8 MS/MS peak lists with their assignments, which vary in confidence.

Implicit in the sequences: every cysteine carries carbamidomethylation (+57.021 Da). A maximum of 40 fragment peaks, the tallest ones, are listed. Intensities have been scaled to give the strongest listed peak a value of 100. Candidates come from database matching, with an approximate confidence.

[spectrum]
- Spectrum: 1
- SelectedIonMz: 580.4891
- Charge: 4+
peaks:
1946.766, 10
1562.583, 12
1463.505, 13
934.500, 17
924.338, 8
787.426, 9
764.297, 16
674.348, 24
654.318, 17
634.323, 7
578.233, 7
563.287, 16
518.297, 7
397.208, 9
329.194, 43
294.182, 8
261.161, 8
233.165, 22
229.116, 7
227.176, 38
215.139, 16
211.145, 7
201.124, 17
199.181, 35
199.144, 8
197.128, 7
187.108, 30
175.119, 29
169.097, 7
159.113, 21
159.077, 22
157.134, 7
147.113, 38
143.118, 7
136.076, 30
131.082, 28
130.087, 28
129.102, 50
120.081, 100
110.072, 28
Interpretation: VSADGVDIVLDCLCGEECNR, carrying a calcium ion in place of two protons (+37.947 Da) at an undetermined site
Confidence in the match: possible, 40%
Ions assigned: b(2) = 187.11 | y(1) = 175.12 | a(2) = 159.11 | y(6) = 764.30 | y(11) = 1463.51 | y(12) = 1562.58 | y(16) = 1946.77 | y(7) = 924.34 | y(4) = 578.23 | b(2)-H2O = 169.10

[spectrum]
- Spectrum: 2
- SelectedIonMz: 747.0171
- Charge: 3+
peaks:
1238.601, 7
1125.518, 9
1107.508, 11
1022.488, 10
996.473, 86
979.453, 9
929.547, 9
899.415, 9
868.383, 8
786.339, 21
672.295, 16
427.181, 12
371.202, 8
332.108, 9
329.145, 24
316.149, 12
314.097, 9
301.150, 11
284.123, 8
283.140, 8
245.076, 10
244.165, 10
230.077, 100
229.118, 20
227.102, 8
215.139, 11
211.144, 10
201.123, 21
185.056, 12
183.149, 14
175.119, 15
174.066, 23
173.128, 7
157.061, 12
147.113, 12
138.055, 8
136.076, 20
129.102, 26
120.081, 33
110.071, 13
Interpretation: N(+0.98)NVLDESLDLEPLNGEDSHK
Confidence in the match: possible, 50%
Lower-ranked matches: NN(+0.98)VLDESLDLEPLNGEDSHK [possible, 45%]
Ions assigned (top candidate): b(2) = 230.08 | y(9) = 996.47 | y(1)-H2O = 129.10 | b(3) = 329.15 | internal SL = 201.12 | y(7) = 786.34 | internal LD = 229.12 | y(6) = 672.30 | internal PL-CO = 183.15 | H immonium = 110.07 | y(1) = 147.11 | internal SLD = 316.15 | y(10)-H2O = 1107.51 | a(3) = 301.15 | internal DE = 245.08 | internal PL = 211.14 | y(10) = 1125.52 | internal DES-H2O = 314.10 | y(8) = 899.42 | internal DES = 332.11 | y(9)-NH3 = 979.45 | y(3) = 371.20 | internal EP = 227.10 | y(11) = 1238.60 | internal SL-CO = 173.13

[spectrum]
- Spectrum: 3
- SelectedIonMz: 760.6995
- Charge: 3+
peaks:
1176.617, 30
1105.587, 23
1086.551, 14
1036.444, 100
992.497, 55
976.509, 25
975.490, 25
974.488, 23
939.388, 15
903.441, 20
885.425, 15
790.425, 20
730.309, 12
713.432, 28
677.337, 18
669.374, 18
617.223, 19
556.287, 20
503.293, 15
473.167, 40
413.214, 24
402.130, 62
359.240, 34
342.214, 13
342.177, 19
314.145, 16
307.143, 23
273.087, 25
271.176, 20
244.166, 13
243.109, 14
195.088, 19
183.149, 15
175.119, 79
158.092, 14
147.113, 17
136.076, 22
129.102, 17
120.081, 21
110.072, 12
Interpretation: GHTFILSM(+15.99)INIPTECEICK picked at isotope +1
Confidence in the match: probable, 95%
Ions assigned: y(8) = 1036.44 | y(2) = 307.14 | F immonium = 120.08 | b(8) = 903.44 | b(5) = 556.29 | b(2) = 195.09 | internal PTECE = 617.22 | b(6) = 669.37 | y(1) = 147.11 | y(1)-H2O = 129.10 | y(7) = 939.39 | b(8)-H2O = 885.43 | internal PTECEI = 730.31 | H immonium = 110.07

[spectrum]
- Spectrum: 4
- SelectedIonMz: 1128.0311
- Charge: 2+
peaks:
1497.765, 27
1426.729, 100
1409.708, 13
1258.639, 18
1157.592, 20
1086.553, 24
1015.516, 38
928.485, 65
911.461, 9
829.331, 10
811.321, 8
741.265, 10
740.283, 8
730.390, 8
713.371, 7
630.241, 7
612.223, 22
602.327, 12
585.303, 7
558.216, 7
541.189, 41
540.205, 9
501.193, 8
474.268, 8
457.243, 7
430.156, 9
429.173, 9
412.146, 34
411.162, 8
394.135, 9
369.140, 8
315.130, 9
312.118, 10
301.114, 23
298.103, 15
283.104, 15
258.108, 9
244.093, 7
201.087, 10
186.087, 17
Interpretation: QNGQEAEAPATAASPTQQQQAK picked at isotope +1
Confidence in the match: probable, 90%
Ions assigned: y(14) = 1426.73 | y(8) = 928.49 | y(9) = 1015.52 | y(15) = 1497.77 | y(10) = 1086.55 | y(11) = 1157.59 | y(12) = 1258.64 | internal GQ = 186.09 | b(3)-NH3 = 283.10 | y(14)-NH3 = 1409.71 | y(5) = 602.33 | internal EA = 201.09 | y(8)-NH3 = 911.46 | internal QE = 258.11 | b(5)-NH3 = 540.21 | internal NGQE = 429.17 | internal GQE = 315.13 | y(4) = 474.27 | b(4)-NH3 = 411.16 | y(6) = 730.39 | b(7)-NH3 = 740.28 | b(8)-NH3 = 811.32 | y(5)-NH3 = 585.30 | y(4)-NH3 = 457.24

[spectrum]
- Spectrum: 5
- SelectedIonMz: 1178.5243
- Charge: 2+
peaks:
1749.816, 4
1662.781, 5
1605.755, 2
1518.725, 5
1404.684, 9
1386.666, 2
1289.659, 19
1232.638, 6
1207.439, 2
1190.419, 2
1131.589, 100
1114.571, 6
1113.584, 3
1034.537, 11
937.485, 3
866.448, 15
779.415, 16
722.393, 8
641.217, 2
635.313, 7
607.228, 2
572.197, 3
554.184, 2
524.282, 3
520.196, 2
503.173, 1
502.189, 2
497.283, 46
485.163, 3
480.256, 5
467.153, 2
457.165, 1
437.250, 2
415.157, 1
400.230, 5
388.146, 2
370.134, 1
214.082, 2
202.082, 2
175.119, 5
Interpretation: SSGSSNSSGSNN(+0.98)GTPPASGPQPPQR
Confidence in the match: confident, 98%
Ions assigned: y(11) = 1131.59 | y(4) = 497.28 | y(13) = 1289.66 | y(7) = 779.42 | y(8) = 866.45 | y(10) = 1034.54 | y(14) = 1404.68 | y(6) = 722.39 | y(11)-NH3 = 1114.57 | y(12) = 1232.64 | y(17) = 1662.78 | y(1) = 175.12 | y(4)-NH3 = 480.26 | y(15) = 1518.73 | y(3) = 400.23 | y(18) = 1749.82 | y(9) = 937.49 | y(11)-H2O = 1113.58 | y(16) = 1605.76 | internal SN = 202.08 | b(14)-H2O = 1207.44 | b(6) = 520.20 | b(6)-H2O = 502.19 | y(14)-H2O = 1386.67 | b(5)-H2O = 388.15 | b(3)-H2O = 214.08 | b(7) = 607.23 | b(6)-NH3 = 503.17

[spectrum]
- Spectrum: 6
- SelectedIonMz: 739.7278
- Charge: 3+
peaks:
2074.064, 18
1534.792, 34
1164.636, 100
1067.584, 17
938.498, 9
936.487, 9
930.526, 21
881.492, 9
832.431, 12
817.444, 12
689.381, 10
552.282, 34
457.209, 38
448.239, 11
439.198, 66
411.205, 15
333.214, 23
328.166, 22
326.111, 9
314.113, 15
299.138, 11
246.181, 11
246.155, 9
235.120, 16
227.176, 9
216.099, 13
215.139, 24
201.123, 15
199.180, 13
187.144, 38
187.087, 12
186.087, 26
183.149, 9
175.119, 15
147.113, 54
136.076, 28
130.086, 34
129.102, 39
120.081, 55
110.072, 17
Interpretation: (+27.99)-LWELIGQGQPHLQQLDSVK
Confidence in the match: probable, 85%
Ions assigned: y(10) = 1164.64 | b(3)-H2O = 439.20 | y(1) = 147.11 | y(1)-H2O = 129.10 | b(3) = 457.21 | b(4)-H2O = 552.28 | y(14) = 1534.79 | y(1)-NH3 = 130.09 | internal GQ = 186.09 | y(3) = 333.21 | b(2) = 328.17 | y(8) = 930.53 | y(9) = 1067.58 | H immonium = 110.07 | internal PH = 235.12 | internal LI-CO = 199.18 | y(7) = 817.44 | y(4) = 448.24 | y(2) = 246.18 | y(6) = 689.38 | internal LI = 227.18

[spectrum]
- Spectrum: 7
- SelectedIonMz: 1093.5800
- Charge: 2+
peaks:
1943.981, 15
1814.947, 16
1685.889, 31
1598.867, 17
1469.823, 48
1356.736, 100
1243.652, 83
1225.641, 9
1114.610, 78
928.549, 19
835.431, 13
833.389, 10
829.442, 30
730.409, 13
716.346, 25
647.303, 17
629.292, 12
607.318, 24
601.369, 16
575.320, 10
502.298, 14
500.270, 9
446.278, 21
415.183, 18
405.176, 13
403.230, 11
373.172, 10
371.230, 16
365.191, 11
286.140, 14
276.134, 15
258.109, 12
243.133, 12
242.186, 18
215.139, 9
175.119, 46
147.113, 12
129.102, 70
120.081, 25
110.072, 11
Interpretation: IKEESEIIEGEVVEVVVER picked at isotope +1
Confidence in the match: confident, 99%
Ions assigned: y(12) = 1356.74 | y(11) = 1243.65 | y(10) = 1114.61 | y(13) = 1469.82 | y(1) = 175.12 | y(15) = 1685.89 | b(6) = 716.35 | y(8) = 928.55 | b(2) = 242.19 | internal EGEV = 415.18 | y(14) = 1598.87 | y(5) = 601.37 | b(3) = 371.23 | y(16) = 1814.95 | y(17) = 1943.98 | y(4) = 502.30 | internal GEV = 286.14 | y(6) = 730.41 | internal EI = 243.13 | y(3) = 403.23 | internal EI-CO = 215.14 | b(4) = 500.27 | y(11)-H2O = 1225.64

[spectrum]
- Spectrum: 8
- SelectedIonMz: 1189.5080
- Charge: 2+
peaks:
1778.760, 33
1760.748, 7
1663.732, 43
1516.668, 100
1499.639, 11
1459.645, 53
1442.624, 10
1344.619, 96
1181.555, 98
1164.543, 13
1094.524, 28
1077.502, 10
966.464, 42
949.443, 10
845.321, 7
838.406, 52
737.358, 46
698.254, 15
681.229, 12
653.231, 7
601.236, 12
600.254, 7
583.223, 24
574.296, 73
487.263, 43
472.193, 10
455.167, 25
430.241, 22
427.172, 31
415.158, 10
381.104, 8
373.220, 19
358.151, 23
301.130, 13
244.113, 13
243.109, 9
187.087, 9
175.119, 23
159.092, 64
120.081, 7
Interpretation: GGWGNQDFGN(+0.98)YSQQTYSGGPTR
Confidence in the match: confident, 99%
Ions assigned: y(14) = 1516.67 | y(11) = 1181.56 | y(12) = 1344.62 | y(6) = 574.30 | W immonium = 159.09 | y(13) = 1459.65 | y(8) = 838.41 | y(7) = 737.36 | y(15) = 1663.73 | y(5) = 487.26 | y(9) = 966.46 | y(16) = 1778.76 | y(10) = 1094.52 | b(5)-NH3 = 455.17 | b(6)-NH3 = 583.22 | b(4) = 358.15 | y(1) = 175.12 | y(4) = 430.24 | y(3) = 373.22 | b(7)-NH3 = 698.25 | b(3) = 301.13 | y(14)-NH3 = 1499.64 | y(9)-NH3 = 949.44 | y(13)-NH3 = 1442.62 | b(5) = 472.19 | internal GNQD = 415.16 | y(10)-NH3 = 1077.50 | internal NQ = 243.11 | F immonium = 120.08 | b(8)-NH3 = 845.32 | b(6) = 600.25 | y(16)-H2O = 1760.75

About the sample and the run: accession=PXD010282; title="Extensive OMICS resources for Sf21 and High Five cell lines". Species in the dataset: Spodoptera frugiperda and Trichoplusia ni. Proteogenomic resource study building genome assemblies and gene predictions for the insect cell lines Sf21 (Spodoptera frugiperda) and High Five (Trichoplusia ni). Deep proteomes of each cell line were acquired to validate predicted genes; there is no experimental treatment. Digest: trypsin. Peaks come from MaxQuant's processed lists, in which most multiply charged fragments are given as 1+.